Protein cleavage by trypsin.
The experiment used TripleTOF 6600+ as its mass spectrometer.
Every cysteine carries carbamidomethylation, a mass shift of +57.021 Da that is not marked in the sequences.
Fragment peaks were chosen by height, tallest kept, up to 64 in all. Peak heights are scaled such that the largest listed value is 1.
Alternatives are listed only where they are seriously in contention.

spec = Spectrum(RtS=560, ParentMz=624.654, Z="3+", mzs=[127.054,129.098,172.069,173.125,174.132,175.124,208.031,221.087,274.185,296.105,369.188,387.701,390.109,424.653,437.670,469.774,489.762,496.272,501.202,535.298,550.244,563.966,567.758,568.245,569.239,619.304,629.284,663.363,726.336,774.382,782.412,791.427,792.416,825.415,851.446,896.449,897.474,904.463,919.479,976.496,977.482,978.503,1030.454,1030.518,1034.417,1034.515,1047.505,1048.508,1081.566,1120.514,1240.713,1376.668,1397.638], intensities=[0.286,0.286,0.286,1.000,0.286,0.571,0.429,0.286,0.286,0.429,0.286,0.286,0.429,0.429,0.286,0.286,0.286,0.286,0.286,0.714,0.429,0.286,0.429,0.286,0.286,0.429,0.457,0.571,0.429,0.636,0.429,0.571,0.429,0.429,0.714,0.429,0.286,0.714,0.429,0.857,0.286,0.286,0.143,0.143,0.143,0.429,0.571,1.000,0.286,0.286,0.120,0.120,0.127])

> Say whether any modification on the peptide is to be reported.
No modification to report.

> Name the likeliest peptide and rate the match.
GNPVKGNSAAGGAQQNFVR - secure

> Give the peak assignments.
274.19 y2 | 535.30 y4 | 663.36 y5 | 791.43 y6 | 919.48 y8 | 976.50 y9 | 1376.67 y14 | 172.07 b2 | 825.42 b9 | 896.45 b10 | 774.38 y6-NH3 | 387.70 y6-NH3++ | 1030.52 y10-NH3 | 369.19 b8-NH3++

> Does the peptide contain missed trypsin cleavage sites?
The enzyme failed to cut after K5, giving a count of 1.